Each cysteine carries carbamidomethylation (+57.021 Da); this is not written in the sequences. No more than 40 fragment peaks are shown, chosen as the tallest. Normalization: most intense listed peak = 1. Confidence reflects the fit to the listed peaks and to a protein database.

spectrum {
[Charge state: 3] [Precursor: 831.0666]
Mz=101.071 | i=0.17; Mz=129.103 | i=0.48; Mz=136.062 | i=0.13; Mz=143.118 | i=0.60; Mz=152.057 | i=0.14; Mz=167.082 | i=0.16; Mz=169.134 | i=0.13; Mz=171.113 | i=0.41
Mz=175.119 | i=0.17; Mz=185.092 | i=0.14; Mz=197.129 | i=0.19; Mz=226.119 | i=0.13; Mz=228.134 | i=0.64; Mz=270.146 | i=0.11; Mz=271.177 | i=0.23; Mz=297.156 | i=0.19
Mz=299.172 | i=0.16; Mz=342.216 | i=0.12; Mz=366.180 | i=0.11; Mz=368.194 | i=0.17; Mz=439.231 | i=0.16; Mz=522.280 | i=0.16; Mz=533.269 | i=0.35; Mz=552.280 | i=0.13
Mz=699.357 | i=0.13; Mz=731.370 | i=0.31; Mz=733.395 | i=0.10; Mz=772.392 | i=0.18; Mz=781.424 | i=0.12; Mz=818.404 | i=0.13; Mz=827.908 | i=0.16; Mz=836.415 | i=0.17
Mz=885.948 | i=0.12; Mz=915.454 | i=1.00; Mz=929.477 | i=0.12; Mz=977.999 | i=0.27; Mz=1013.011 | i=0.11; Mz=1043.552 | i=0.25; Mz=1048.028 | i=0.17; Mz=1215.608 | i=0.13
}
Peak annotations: 175.119 y1, 533.269 y5, 731.370 y7, 818.404 y8, 915.454 y9, 1043.552 y10, 522.280 y10++, 1215.608 y12, 772.392 y15++, 836.415 y16++, 885.948 y17++, 929.477 y18++, 977.999 y19++, 171.113 b2, 228.134 b3, 299.172 b4, 827.908 y16-NH3++, 1048.028 y21-H3PO4++, 439.231 b6-H3PO4, 143.118 a2, 271.177 a4, 167.082 internal-PS-H2O, 185.092 internal-PS, 101.071 imm. Q
Peptide: GLGAAS(+79.97)PSVQSLQGDKPSPTPSSSR (prob. 0.99)
Modified residues: phosphorylation on S6
Calculated mass: 2490.1752 Da
Precursor mass error: +1.1 ppm
Intensity explained: 72%
Bonds covered: 15 of 24
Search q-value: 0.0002
From protein: non-specific serine/threonine protein kinase (stk-57, V5IM78)
Protein's organism: Neurospora crassa
Precursor neutral mass: 2490.178 Da
Order not shown by the fragments: G1-L2, A5-S6, S11-Q13, G14-D15, P19-T20, P21-S24

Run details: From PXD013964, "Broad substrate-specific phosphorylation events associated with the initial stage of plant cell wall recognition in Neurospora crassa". Taxon: Neurospora crassa. Conditions of this sample: strain: FGSC 2489; genotype: wild type; medium: Vogel's salts, pre-grown on 2% sucrose; treatment: glucomannodextrins; dose: 2 mM; time: 2 minute; extract: IMAC phosphopeptide enrichment. Enzymatic digestion was performed using trypsin. The experiment used Q Exactive as its mass spectrometer.